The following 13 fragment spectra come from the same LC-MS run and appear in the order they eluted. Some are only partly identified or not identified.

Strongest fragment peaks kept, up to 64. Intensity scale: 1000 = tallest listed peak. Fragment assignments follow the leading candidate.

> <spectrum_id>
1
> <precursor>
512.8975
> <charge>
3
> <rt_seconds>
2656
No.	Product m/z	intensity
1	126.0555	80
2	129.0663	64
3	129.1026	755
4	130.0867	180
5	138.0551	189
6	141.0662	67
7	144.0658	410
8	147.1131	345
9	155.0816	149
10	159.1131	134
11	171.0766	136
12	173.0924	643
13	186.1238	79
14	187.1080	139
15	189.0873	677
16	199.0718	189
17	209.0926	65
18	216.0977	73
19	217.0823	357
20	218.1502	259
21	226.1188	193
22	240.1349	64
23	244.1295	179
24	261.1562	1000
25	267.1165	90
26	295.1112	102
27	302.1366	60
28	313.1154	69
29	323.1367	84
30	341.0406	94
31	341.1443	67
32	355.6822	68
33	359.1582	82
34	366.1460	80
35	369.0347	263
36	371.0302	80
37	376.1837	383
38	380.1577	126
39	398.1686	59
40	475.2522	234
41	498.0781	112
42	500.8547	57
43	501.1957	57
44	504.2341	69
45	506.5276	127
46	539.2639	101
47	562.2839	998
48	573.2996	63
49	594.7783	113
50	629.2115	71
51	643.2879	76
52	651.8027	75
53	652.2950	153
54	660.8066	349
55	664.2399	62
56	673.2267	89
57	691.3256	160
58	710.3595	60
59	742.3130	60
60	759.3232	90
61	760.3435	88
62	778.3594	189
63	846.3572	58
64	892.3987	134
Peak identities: y_1 +K 147.11, y_2 +N 261.16, y_3 +D 376.18, y_4 +V 475.25, y_5 +S 562.28, y_6 +E 691.33, y_7 +S 778.36, y_8 +N 892.40, y_9++ +K[+57.0215] 539.26, y_11++ +NE 660.81, b_2 +DT 217.08, b_6 759.32, b_7 +S 846.36, y_1-H2O 129.10, y_1-NH3 130.09, y_2-NH3 244.13, y_3-NH3 359.16, y_7-H2O 760.34, y_10-H2O++ 594.78, y_11-H2O++ 651.80, y_11-NH3++ 652.30, b_2-H2O 199.07, b_3-H2O 313.12, a_2 189.09, int(SV-CO) 159.11, int(SV) 187.11, int(TN) 216.10, int(SVD) 302.14
Best hit: DTNEK[+57.0215]NSESVDNK 70%

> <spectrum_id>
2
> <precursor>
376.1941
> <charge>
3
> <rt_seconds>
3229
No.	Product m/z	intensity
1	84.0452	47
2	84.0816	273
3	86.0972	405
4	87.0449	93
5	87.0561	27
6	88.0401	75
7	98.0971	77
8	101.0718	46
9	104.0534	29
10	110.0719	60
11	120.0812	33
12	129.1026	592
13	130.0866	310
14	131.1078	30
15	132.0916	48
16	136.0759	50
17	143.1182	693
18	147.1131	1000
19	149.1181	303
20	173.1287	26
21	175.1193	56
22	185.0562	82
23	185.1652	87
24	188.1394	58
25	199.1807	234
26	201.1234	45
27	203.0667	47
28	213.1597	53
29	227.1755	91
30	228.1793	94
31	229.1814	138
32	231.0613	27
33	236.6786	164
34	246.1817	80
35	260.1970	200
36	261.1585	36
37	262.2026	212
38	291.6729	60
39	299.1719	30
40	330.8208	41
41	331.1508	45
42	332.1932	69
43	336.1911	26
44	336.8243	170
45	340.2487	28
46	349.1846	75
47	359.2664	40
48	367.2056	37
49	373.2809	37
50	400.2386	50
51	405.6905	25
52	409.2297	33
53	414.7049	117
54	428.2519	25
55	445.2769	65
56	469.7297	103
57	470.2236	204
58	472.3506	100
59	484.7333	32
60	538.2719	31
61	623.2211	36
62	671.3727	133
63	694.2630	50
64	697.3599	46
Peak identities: y_1 +K 147.11, y_2 +V 246.18, y_4 +QA 445.28, y_5++ +H 291.67, y_6 +D 697.36, y_6++ 349.18, y_7++ +M 414.70, b_2 +[+57.0215]-LQ 299.17, y_1-H2O 129.10, y_1-NH3 130.09, y_4-NH3 428.25, y_8-H2O++ 469.73, y_8-NH3++ 470.22, a_1 143.12, imm. Q-NH3 84.05, imm. K-NH3 84.08, imm. L/I 86.10, imm. D 88.04, imm. Q 101.07, imm. M 104.05, imm. H 110.07
Best hit: [+57.0215]-LQMDHQAVK 75%

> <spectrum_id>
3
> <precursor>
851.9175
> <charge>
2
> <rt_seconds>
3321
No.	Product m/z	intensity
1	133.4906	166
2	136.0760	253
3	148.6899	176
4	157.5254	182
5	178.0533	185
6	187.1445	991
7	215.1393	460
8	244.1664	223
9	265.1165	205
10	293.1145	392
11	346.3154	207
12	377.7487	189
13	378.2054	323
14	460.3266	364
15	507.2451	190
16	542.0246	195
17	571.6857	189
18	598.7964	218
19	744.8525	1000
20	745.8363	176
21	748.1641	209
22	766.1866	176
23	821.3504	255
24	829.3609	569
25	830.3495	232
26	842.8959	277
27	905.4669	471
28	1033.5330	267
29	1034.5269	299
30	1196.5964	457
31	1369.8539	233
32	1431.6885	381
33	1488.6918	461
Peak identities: y_3 +KK[+57.0215]K 460.33, y_7 905.47, y_8 +Q 1033.53, y_9 +Y 1196.60, y_9++ 598.80, y_11 +YE 1488.69, y_11++ 744.85, b_2 +TI 215.14, b_3 +Y 378.21, b_4 +E 507.25, a_2 187.14, precursor-H2O++ 842.90, int(YE-CO) 265.12, int(YE) 293.11, imm. Y 136.08
Best hit: TIYEYQESNDKK[+57.0215]K 35%; else TIYEYQESNDK[+57.0215]KK 35%
Same sequence; the site is what is uncertain.

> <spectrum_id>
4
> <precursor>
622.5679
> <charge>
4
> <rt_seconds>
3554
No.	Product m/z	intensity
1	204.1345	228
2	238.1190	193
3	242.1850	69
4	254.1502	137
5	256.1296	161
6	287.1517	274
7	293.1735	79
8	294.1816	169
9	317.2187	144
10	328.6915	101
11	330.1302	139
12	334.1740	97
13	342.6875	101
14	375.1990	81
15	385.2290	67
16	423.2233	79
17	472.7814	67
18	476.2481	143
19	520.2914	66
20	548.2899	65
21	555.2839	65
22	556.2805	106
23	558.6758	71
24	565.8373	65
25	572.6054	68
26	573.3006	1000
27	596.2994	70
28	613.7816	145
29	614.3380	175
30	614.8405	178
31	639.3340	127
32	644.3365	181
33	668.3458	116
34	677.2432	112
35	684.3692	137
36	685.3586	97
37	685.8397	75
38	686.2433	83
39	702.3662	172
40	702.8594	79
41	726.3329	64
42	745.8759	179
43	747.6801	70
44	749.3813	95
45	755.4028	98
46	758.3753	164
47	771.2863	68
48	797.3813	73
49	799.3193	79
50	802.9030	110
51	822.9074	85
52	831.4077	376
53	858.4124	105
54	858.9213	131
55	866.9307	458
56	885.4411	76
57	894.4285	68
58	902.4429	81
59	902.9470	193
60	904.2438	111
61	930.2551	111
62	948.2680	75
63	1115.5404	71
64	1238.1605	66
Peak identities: y_2 +GK 204.13, y_3 +L 317.22, y_13++ 702.37, y_14++ +S 745.88, y_15++ +N 802.90, y_16++ +G 831.41, y_17++ +A 866.93, y_18++ +A 902.44, b_2 +LK 242.19, b_6 684.37, b_6++ 342.69, b_7 +A 755.40, y_16-NH3++ 822.91, y_17-NH3++ 858.41, b_5-NH3 596.30, b_6-NH3++ 334.17, y_17-NH3++ iso1 858.92
Best hit: LKDQQAAAGNSSQDN[+0.9840]KQANTVLGK 30%; else LKDQQAAAGNSSQDNKQAN[+0.9840]TVLGK 25%; else LKDQQAAAGNSSQDNKQ[+0.9840]ANTVLGK 15%; else LKDQQAAAGNSSQ[+0.9840]DNKQANTVLGK 10%
Same sequence; the site is what is uncertain.

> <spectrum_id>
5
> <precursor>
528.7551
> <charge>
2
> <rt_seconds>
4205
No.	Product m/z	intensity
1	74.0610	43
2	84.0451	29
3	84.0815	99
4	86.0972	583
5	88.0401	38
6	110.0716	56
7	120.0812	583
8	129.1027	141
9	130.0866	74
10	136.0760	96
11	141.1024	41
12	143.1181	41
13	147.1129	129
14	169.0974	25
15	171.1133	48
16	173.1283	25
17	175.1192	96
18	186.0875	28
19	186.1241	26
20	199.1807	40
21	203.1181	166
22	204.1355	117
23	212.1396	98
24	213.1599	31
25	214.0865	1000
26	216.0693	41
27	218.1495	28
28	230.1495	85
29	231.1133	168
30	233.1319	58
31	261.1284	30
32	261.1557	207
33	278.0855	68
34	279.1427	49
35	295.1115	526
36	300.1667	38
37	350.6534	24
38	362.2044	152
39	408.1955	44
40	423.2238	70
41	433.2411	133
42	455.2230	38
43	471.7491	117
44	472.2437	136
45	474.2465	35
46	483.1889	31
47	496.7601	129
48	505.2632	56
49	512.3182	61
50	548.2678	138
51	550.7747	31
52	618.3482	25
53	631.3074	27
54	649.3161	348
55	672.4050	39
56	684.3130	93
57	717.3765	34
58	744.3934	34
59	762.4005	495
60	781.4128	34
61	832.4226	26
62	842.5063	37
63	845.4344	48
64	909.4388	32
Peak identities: none
Best hit: unassigned

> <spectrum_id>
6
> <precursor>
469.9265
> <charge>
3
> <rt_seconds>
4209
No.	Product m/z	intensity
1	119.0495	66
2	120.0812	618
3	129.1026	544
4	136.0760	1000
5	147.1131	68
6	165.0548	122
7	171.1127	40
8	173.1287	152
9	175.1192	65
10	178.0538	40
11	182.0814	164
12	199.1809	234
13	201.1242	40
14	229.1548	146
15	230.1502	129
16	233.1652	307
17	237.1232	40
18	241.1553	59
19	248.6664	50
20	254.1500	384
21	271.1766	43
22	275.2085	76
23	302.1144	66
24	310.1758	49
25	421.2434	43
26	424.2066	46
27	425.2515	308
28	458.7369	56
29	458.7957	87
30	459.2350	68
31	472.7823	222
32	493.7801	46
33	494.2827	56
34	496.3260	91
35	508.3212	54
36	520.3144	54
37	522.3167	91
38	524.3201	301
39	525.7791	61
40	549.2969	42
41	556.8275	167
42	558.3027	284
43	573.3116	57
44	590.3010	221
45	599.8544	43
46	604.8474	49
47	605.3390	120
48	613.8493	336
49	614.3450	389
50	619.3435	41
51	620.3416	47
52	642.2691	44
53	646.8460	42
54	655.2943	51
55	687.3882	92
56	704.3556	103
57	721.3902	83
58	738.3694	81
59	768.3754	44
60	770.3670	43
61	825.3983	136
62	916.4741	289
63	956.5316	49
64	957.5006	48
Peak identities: y_1 +K 147.11, y_2 +K 275.21, y_5 +TQD 619.34, y_5++ 310.18, y_8 +PAE 916.47, y_8++ 458.74, y_10++ +TK 573.31, y_1-H2O 129.10, a_2 233.17, imm. F 120.08, y_8++ iso1 459.24, y_5 iso1 620.34
Best hit: FITKPAETQDKK picked at isotope +2 45%

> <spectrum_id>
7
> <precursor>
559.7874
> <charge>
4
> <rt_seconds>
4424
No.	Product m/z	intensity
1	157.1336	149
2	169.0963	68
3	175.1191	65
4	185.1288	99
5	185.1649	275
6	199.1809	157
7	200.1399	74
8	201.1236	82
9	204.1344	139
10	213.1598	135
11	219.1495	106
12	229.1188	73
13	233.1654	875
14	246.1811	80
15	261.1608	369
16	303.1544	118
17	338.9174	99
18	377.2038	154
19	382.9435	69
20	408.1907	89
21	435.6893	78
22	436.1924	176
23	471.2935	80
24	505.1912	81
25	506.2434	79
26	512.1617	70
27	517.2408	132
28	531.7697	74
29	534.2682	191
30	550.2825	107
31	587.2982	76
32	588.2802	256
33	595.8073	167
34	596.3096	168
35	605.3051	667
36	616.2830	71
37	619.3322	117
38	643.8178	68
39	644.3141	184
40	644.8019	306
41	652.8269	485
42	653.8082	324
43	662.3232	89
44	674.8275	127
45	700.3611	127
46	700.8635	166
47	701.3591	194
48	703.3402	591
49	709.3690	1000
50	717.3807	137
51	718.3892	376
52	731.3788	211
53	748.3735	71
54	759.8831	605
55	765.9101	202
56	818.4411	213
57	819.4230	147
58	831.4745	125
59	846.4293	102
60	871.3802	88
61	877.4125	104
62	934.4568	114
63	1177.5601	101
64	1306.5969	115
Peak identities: y_3 +TEK 377.20, y_4 +E 506.24, y_5 +L 619.33, y_6 +E 748.37, y_7 +E 877.41, y_8++ +K[+57.0215] 531.77, y_9 +D 1177.56, y_10 +E 1306.60, y_10++ 653.81, y_11++ +V 703.34, y_12++ +I 759.88, b_4 534.27, b_5 +A 605.31, b_5++ 303.15, b_6 +I 718.39, b_7 +I 831.47, y_10-H2O++ 644.80, b_4-NH3 517.24, b_5-H2O 587.30, b_5-NH3 588.28, b_6-NH3 701.36
Best hit: KYQNAIIVEDK[+57.0215]EELETEK 80%

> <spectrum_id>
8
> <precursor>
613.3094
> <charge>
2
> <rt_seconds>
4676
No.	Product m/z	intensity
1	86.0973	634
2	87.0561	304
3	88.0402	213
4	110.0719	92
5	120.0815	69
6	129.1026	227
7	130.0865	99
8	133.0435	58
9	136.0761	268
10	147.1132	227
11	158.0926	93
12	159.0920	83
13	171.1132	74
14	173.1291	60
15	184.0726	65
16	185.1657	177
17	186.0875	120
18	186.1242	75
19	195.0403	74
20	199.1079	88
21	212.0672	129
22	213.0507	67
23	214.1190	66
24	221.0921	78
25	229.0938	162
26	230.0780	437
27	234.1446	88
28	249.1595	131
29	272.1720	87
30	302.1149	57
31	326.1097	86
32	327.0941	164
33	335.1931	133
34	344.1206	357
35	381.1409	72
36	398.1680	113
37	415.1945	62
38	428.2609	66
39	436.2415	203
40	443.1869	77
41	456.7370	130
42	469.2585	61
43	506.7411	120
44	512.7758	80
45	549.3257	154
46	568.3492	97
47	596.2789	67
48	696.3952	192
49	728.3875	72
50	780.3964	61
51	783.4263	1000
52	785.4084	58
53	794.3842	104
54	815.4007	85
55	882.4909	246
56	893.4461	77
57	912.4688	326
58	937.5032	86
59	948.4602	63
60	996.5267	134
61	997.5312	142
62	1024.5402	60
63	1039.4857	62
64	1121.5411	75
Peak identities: y_1 +K 147.11, y_2 +S 234.14, y_3 +T 335.19, y_4 +T 436.24, y_5 +L 549.33, y_6 +F 696.40, y_7 +S 783.43, y_8 +V 882.49, b_2 +N[+0.9840]N 230.08, b_3 +N 344.12, b_4 +V 443.19, y_1-H2O 129.10, y_1-NH3 130.09, b_2-H2O 212.07, b_2-NH3 213.05, b_3-H2O 326.11, b_3-NH3 327.09, a_1 88.04, a_4 415.19, int(NV-CO) 186.12, int(NV) 214.12, int(NN) 229.09, imm. L/I 86.10, imm. N 87.06, imm. F 120.08
Best hit: N[+0.9840]NNVSFLTTSK 45%; else NNN[+0.9840]VSFLTTSK 35%; else NN[+0.9840]NVSFLTTSK 20%
Same sequence; the site is what is uncertain.

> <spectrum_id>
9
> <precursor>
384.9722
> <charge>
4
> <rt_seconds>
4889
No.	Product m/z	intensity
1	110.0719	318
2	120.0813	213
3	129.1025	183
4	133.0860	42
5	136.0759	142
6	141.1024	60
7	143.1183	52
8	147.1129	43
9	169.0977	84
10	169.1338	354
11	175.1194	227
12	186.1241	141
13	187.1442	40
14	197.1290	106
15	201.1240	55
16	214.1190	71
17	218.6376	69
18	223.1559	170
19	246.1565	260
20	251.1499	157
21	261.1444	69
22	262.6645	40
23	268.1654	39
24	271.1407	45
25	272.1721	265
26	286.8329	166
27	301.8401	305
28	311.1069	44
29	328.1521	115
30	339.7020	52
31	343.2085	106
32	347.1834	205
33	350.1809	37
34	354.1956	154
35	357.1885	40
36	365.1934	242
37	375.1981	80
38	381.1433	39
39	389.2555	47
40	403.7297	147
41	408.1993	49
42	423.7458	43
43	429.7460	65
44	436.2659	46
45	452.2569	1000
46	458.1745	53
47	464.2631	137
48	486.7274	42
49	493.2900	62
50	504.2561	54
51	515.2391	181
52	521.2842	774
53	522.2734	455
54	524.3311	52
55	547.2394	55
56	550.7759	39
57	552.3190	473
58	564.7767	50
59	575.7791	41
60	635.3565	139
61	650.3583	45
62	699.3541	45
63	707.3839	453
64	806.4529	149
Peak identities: y_1 +R 175.12, y_2 +A 246.16, y_3 +E 375.20, y_5 +K[+57.0215]F 707.38, y_5++ 354.20, y_6 +V 806.45, y_6++ 403.73, y_7++ +P 452.26, y_7+++ 301.84, b_2 +HI 251.15, b_3 +N 365.19, b_4 +V 464.26, b_5 +G 521.28, b_5++ 261.14, y_3-H2O 357.19, y_11-NH3++ 635.36, b_3-H2O 347.18, b_5-NH3 504.26, a_2 223.16, a_4 436.27, a_5 493.29, int(PV-CO) 169.13, int(NV-CO) 186.12, int(PV) 197.13, int(NV) 214.12, int(GIP) 268.17, int(NVG) 271.14, imm. H 110.07, imm. F 120.08
Best hit: HINVGIPVK[+57.0215]FEAR 75%

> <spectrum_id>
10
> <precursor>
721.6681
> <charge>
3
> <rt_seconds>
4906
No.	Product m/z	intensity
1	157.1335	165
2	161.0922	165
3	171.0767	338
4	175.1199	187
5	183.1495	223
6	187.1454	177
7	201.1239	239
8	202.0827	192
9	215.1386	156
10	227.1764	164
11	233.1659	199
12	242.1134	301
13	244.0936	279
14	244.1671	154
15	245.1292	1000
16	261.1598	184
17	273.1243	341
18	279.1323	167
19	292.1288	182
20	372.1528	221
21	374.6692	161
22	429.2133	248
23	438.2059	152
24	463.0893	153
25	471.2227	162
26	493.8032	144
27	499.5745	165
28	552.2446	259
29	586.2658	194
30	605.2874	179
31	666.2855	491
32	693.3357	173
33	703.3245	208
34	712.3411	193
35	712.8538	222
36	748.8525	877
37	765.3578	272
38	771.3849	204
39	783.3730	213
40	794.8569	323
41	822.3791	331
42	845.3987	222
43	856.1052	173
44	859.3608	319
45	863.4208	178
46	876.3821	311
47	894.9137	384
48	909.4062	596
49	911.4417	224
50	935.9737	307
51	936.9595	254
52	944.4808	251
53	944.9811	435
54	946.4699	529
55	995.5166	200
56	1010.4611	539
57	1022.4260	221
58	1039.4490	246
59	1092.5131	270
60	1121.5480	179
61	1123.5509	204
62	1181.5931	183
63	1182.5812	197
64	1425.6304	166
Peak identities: y_4 438.21, y_5 +N 552.24, y_6 +N 666.29, y_7 +V 765.36, y_8 +G 822.38, y_9 +S 909.41, y_10 +T 1010.46, y_11 +L 1123.55, b_2 +NE 244.09, b_3 +Q 372.15, b_4 +V 471.22, b_7 +NYQ 876.38, b_8 +Y 1039.45, y_7-NH3++ 374.67, b_7-NH3 859.36, b_8-NH3 1022.43
Best hit: NEQVNYQYLTSGVNNSM[+15.9949]GK picked at isotope +1 99%

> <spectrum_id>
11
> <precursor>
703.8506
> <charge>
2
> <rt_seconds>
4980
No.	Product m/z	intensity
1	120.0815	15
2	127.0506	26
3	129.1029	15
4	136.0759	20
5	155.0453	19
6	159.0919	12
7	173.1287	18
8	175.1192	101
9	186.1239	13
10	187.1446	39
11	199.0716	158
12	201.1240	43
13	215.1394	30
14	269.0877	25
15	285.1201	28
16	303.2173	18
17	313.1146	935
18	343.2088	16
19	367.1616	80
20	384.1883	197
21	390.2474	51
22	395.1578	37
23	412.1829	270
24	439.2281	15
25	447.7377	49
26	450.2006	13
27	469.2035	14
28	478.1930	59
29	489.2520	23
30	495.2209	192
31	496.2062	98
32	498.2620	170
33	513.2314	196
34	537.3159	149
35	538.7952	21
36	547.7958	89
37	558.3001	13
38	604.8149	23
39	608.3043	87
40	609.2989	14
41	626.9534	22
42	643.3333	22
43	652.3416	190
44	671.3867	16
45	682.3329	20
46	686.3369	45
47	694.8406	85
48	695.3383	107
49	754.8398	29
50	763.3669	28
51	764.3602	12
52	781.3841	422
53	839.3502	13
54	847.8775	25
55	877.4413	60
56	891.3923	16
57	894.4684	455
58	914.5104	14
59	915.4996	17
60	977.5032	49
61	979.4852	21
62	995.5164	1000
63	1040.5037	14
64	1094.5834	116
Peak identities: y_1 +R 175.12, y_2 +K 303.22, y_3 +S 390.25, y_4 +F 537.32, y_5 +D 652.34, y_6 +E 781.38, y_7 +L 894.47, y_7++ 447.74, y_8 +T 995.52, y_8++ 498.26, y_9 +V 1094.58, y_9++ 547.80, y_10++ +N 604.81, b_2 +TN[-17.0265] 199.07, b_3 +N 313.11, b_4 +V 412.18, b_5 +T 513.23, y_6-H2O 763.37, y_6-NH3 764.36, y_7-NH3 877.44, y_7-NH3++ 439.23, y_8-H2O 977.50, y_8-H2O++ 489.25, y_9-H2O++ 538.80, b_4-NH3 395.16, b_5-H2O 495.22, b_5-NH3 496.21, b_6-H2O 608.30, a_3 285.12, a_4 384.19, precursor-H2O++ 694.84, precursor-NH3++ 695.34, int(VT-CO) 173.13, int(TL-CO) 187.14, int(VT) 201.12, int(TL) 215.14, imm. F 120.08
Best hit: TN[-17.0265]NVTLEDFSKR 70%

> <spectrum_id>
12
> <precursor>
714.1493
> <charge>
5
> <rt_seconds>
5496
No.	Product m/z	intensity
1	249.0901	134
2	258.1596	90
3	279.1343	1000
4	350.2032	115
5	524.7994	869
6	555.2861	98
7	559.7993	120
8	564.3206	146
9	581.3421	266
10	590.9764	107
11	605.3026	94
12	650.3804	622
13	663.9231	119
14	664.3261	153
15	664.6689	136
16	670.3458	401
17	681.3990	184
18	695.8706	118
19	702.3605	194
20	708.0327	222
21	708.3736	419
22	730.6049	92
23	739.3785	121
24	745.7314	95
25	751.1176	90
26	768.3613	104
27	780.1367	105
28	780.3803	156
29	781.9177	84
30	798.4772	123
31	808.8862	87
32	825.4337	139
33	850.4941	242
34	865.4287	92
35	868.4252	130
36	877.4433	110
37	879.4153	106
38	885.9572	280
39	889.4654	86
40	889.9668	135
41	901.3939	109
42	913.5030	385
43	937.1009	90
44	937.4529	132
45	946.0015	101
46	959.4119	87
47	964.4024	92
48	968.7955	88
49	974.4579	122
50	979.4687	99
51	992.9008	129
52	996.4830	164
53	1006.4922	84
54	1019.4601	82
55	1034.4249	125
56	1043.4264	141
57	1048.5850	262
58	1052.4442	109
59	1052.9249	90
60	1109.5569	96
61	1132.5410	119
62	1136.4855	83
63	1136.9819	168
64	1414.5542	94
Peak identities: y_5 650.38, y_7 +SL 850.49, y_9 +PT 1048.59, y_9++ 524.80, y_9+++ 350.20, y_10++ +L 581.34, y_12++ +SI 681.40, b_11 1414.55, b_17++ 1052.44, b_16-H2O++ 992.90, b_17-H2O++ 1043.43, b_19-H2O++ 1136.49, b_19-NH3++ 1136.98
Best hit: TYHQSPFM[+15.9949]DQYKEEDSTVSILPTSLPQIHR picked at isotope +3 45%; else TYHQ[+0.9840]SPFM[+15.9949]DQYKEEDSTVSILPTSLPQIHR picked at isotope +2 5%; else TYHQSPFM[+15.9949]DQ[+0.9840]YKEEDSTVSILPTSLPQIHR picked at isotope +2 5%
The 1 Da shift has two readings: isotope or deamidation.

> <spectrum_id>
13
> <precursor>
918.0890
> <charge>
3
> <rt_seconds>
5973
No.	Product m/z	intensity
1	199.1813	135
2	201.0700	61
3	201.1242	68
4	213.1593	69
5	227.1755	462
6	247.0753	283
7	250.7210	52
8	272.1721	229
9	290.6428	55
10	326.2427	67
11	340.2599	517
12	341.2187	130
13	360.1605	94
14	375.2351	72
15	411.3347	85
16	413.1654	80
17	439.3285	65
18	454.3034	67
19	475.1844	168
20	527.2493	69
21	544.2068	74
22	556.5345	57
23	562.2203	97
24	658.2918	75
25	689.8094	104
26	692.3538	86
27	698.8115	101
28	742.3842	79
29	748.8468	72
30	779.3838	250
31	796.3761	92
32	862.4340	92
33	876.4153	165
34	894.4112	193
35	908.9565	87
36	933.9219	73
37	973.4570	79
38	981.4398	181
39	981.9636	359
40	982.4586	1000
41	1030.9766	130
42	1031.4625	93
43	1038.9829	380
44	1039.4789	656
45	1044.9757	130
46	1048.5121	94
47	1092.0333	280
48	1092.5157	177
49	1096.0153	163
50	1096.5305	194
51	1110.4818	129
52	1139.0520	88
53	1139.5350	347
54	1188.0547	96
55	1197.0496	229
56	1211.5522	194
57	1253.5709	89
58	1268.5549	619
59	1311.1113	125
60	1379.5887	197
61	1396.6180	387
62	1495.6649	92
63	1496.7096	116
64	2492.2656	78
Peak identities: y_3 +SIR 375.24, y_14++ 876.42, y_15++ +D 933.92, y_16++ +P 982.46, y_17++ +N 1039.48, y_18++ +I 1096.02, y_19++ +S 1139.54, y_20++ +D 1197.05, y_22++ +DL 1311.11, b_2 +MD 247.08, b_3 +L 360.16, b_4 +D 475.18, b_5 +S 562.22, y_16-H2O++ 973.46, y_17-NH3++ 1030.98, y_20-H2O++ 1188.05, b_5-H2O 544.21
Best hit: MDLDSINPDETEEEFQN[+0.9840]RVNSIR 35%; else MDLDSINPDETEEEFQNRVN[+0.9840]SIR 30%; else MDLDSINPDETEEEFQ[+0.9840]NRVNSIR 20%
Same sequence; the site is what is uncertain.

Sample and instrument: The sample was taken from Saccharomyces cerevisiae. The study asks how nucleocytoplasmic shuttling of the yeast mRNA decay factor Xrn1, imported by the karyopherin Kap120 through two nuclear localization sequences, controls mRNA synthesis and decay. Proteomics runs profile the interactome of FLAG-tagged Xrn1 purified from yeast. The sample: treatment: anti-FLAG pull-down (bait Xrn1-FLAG); extract: SDS-PAGE in-gel tryptic digest. Digestion of the proteins employed trypsin. For these measurements the instrument was Q Exactive and fragmentation was done by HCD.